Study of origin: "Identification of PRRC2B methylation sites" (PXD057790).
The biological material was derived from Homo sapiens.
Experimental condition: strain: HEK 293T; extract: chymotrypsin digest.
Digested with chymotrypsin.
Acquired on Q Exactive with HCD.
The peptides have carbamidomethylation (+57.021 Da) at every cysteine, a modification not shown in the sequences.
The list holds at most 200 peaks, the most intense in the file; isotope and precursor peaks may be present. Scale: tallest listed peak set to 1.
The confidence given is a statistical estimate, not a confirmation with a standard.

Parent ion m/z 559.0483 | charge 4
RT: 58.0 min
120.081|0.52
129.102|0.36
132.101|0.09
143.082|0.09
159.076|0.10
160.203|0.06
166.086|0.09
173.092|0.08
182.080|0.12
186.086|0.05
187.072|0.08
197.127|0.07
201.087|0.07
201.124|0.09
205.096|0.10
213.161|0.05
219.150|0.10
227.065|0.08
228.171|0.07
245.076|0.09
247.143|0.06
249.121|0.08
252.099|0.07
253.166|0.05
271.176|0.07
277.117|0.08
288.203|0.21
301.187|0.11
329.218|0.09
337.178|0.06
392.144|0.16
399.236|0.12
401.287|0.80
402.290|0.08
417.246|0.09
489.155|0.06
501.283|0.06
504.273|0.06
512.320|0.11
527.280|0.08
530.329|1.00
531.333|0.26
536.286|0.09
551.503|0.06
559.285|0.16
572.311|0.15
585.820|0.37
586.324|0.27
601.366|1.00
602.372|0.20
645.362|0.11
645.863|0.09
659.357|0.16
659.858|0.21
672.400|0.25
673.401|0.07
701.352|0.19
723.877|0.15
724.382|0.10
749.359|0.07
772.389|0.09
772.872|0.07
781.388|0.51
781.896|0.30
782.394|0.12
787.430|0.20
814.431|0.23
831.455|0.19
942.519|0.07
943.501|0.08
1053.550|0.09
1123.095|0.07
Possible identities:
1. KVTQDELKEVFEDAAEIRL (confidence 99%)
Mods: none
Precursor mass error: +0.1 ppm
Cleavages seen: 16 of 18
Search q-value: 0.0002
Source protein: Nucleolin (NCL, P19338)
Protein's organism: Homo sapiens
Neutral mass: 2232.164 Da
Explained peaks: 601.366 -> y5 | 530.329 -> y4 | 401.287 -> y3 | 120.081 -> imm. F | 781.388 -> b13++ | 585.820 -> b10++ | 781.896 -> b13++ iso1 | 586.324 -> b10++ iso1 | 531.333 -> y4 iso1 | 672.400 -> y6 | 814.431 -> b7 | 288.203 -> y2 | 659.858 -> b11++ iso1 | 787.430 -> y7 | 602.372 -> y5 iso1 | 701.352 -> b6 | 392.144 -> int FED | 659.357 -> b11++ | 723.877 -> b12++ | 572.311 -> b5 | 399.236 -> int EIR | 782.394 -> b13++ iso2 | 301.187 -> y5++ | 512.320 -> y4-H2O | 159.076 -> int DA-CO | 219.150 -> int VF-CO | 724.382 -> b12++ iso1 | 536.286 -> b9++ | 132.101 -> y1 | 772.389 -> b13-H2O++ | 1053.550 -> b9-H2O | 143.082 -> int AA | 329.218 -> b3 | 245.076 -> int DE | 201.124 -> int VT | 402.290 -> y3 iso1 | 249.121 -> int FE-CO | 277.117 -> int FE | 187.072 -> int DA | 227.065 -> int DE-H2O | 527.280 -> b9-H2O++ | 173.092 -> int AE-CO | 673.401 -> y6 iso1 | 201.087 -> int AE | 228.171 -> b2 | 942.519 -> b8 | 271.176 -> y2-NH3 | 772.872 -> b13-NH3++ | 247.143 -> int VF